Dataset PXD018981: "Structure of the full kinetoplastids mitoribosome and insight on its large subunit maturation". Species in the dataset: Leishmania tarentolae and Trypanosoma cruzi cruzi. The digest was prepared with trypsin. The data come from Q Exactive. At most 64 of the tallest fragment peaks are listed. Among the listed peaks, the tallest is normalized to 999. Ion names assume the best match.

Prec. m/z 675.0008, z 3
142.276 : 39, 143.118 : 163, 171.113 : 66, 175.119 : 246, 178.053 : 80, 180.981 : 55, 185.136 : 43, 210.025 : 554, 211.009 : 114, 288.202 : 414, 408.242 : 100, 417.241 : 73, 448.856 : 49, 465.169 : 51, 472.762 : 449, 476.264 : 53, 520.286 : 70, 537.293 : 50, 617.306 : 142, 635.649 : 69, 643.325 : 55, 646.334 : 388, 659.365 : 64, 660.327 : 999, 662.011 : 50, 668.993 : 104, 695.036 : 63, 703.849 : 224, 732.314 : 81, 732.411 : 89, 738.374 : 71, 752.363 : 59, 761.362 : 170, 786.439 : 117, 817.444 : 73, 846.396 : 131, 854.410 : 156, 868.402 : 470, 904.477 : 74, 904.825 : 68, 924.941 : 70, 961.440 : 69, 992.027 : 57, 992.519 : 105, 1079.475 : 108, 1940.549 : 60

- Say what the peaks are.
  y1 +R = 175.119 | y2 +L = 288.202 | y3 +E = 417.241 | y5 +LE = 659.365 | y6^2 +R = 408.242 | y7^2 +E = 472.762 | y10^2 +FAE = 646.334 | y11^2 +D = 703.849 | y12^2 +N[Deamidated] = 761.362 | b5 = 617.306 | b9 = 1079.475 | b14^2 = 868.402 | b15^2 +L = 924.941 | y12-18^2 = 752.363 | a2 = 171.113 | p-18^3 = 668.993

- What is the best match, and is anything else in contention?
  TPFRN[Deamidated]DFAEERLEELR
Match probability: 99%

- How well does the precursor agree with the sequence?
  The deviation from the calculated m/z of 675.0008 is 0.0 ppm.

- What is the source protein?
  Uncharacterized protein (ECC02_003325, A0A7J6YAK2, Trypanosoma cruzi), residues 862 to 877 (shared; other genes: 3).